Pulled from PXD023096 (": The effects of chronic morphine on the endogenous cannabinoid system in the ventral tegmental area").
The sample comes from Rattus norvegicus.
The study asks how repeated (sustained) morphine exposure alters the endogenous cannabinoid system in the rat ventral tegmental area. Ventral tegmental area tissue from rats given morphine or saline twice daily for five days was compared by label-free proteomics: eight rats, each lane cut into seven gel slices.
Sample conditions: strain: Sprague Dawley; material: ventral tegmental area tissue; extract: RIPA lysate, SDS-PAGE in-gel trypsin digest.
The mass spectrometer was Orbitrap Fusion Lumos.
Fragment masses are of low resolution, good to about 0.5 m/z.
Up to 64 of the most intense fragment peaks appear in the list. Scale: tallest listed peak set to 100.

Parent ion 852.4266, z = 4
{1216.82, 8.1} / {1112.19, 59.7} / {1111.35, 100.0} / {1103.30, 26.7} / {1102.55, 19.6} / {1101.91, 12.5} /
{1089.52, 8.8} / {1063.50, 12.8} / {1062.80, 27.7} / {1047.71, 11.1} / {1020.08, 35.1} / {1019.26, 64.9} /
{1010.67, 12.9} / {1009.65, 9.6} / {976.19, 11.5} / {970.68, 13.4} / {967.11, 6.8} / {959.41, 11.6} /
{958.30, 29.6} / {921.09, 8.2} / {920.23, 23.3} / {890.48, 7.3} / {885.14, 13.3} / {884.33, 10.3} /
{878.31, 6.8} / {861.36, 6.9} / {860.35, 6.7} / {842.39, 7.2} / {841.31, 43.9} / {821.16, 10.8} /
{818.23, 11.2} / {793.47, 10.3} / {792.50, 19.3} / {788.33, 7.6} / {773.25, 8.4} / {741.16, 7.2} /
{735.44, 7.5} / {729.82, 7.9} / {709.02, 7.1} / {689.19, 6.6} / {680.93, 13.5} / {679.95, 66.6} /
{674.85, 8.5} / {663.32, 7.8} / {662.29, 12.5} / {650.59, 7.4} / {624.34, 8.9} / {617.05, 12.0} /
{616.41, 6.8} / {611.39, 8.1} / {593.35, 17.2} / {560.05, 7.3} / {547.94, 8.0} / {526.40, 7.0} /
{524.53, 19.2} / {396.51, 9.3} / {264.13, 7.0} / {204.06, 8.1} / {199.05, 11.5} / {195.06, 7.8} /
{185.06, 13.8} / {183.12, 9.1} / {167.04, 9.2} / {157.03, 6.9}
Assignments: 264.13 = y4^2; 624.34 = y5 +P; 792.50 = y7 +PA; 1047.71 = y10 +PAS; 524.53 = y10^2; 616.41 = y12^2 +LA; 841.31 = y16^2; 884.33 = y17^2 +S; 920.23 = y18^2 +A; 970.68 = y19^2 +T; 1019.26 = y20^2 +P; 679.95 = y20^3; 1062.80 = y21^2 +S; 709.02 = y21^3; 1111.35 = y22^2 +P; 741.16 = y22^3; 199.05 = b2 +TP; 689.19 = b6; 818.23 = b7 +E; 157.03 = y1-H2O; 878.31 = b9-H3PO4; 958.30 = b9-H2O; 976.19 = b9 or y29-H2O^3; 793.47 = y7 M+1; 959.41 = b9-H2O M+1
Candidate: TPS[Phospho]PPEEASPLPSPTASPNHTLAPASPAPVRPR, probability 70%; or TPSPPEEAS[Phospho]PLPSPTASPNHTLAPASPAPVRPR, probability 15%; or T[Phospho]PSPPEEASPLPSPTASPNHTLAPASPAPVRPR, probability 10%
Too few site-determining ions to place the modification firmly.
Protein: Amphiphysin (Amph, O08838)
Precursor neutral mass: 3405.677 Da